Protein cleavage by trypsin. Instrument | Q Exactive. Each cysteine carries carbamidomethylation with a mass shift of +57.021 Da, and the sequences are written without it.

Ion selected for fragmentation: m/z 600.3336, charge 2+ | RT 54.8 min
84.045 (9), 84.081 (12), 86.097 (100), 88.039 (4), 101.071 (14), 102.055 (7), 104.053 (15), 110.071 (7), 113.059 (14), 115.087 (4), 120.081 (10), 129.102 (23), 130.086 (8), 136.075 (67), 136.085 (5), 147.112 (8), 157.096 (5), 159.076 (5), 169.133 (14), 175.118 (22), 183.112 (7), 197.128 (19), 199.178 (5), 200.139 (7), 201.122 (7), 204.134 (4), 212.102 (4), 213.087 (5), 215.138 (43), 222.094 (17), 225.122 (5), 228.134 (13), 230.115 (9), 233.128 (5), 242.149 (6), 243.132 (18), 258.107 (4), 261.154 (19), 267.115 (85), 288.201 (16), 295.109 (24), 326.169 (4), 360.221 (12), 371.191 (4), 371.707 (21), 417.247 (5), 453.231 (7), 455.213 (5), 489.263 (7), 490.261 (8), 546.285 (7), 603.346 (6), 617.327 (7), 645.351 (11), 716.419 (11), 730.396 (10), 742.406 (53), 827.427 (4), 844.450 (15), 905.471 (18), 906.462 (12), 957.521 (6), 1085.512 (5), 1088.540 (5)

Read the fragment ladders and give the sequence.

Precursor neutral mass is 1198.653 Da (m/z 600.3336, charge state 2+).

The y-ion series, read from the C-terminus, with a start of 19.018 (water plus a proton):
y1 147.112: +128.094 = K
y2 204.134: +57.022 = G
y3 261.154: +57.020 = G
y4 360.221: +99.067 = V
y5 489.263: +129.042 = E
y6 617.327: +128.064 = Q
y7 730.396: +113.069 = L/I
y8 844.450: +114.054 = N
y9 957.521: +113.071 = L/I
What is left from the last y ion to MH+: 242.14 = possibly E + L/I, or K + N (order not shown)

What the steps support is <242.14>LNLQEVGGK; they leave the rest open. I and L are not distinguished.

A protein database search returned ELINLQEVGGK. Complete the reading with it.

242.14: EL, 242.127 by calculation
Its calculated mass is 1198.656 Da, and the precursor gives 1198.653.

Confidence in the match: secure
Fragment matches:
m/z 147.112: y1
m/z 204.134: y2
m/z 261.154: y3
m/z 360.221: y4
m/z 489.263: y5
m/z 617.327: y6
m/z 730.396: y7
m/z 844.450: y8
m/z 957.521: y9
m/z 243.132: b2
m/z 129.102: y1-H2O
m/z 130.086: y1-NH3
m/z 827.427: y8-NH3
m/z 225.122: b2-H2O
m/z 453.231: b4-NH3
m/z 102.055: a1
m/z 215.138: a2
m/z 371.191: internal-LQE
m/z 84.045: imm. E-H2O
m/z 84.081: imm. K-NH3
m/z 86.097: imm. L/I
m/z 101.071: imm. Q
Further peaks fit a co-eluting peptide: MYYPVEEIR (2+, m/z 600.29): y1 175.118, y2 288.201, b2 295.109, y4 546.285, y5 645.351, y6 742.406, y7 905.471